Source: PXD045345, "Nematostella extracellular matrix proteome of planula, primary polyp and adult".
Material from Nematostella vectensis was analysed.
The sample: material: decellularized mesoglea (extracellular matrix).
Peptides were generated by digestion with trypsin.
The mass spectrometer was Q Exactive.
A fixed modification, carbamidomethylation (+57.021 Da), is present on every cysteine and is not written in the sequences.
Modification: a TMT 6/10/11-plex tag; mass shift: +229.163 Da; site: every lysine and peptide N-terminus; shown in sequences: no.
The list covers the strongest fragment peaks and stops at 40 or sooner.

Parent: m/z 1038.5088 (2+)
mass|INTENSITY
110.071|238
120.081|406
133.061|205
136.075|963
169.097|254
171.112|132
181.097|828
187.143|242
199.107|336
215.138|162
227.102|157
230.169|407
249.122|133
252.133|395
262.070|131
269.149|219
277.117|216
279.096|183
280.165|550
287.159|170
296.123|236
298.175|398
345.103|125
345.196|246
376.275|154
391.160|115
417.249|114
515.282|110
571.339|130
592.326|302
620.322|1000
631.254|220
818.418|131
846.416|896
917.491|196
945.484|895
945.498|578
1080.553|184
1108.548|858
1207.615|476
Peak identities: 296.123 is y2 | 345.196 is b1 | 620.322 is b3 | 846.416 is b5 | 945.484 is b6 | 1108.548 is b7 | 1207.615 is b8 | 279.096 is y2-NH3 | 592.326 is a3 | 818.418 is a5 | 917.491 is a6 | 1080.553 is a7 | 171.112 is int. PT-CO | 181.097 is int. PT-H2O | 199.107 is int. PT | 227.102 is int. PE | 249.122 is int. FE-CO | 277.117 is int. FE | 280.165 is int. VPT-H2O | 298.175 is int. VPT | 391.160 is int. FEN | 120.081 is immonium F | 136.075 is immonium Y | 230.169 is tag ion
Top hit: DQFPEVYVPTVFENY [firm, 99%]
PTMs: only the fixed ones; Chemical formula: C96[13C]4H139N18[15N]O29; Monoisotopic mass: 2075.0091 Da; Cleavages seen: 7 of 14; Species: Nematostella vectensis; Neutral mass: 2075.003 Da; Cleavage: one end was not made by the enzyme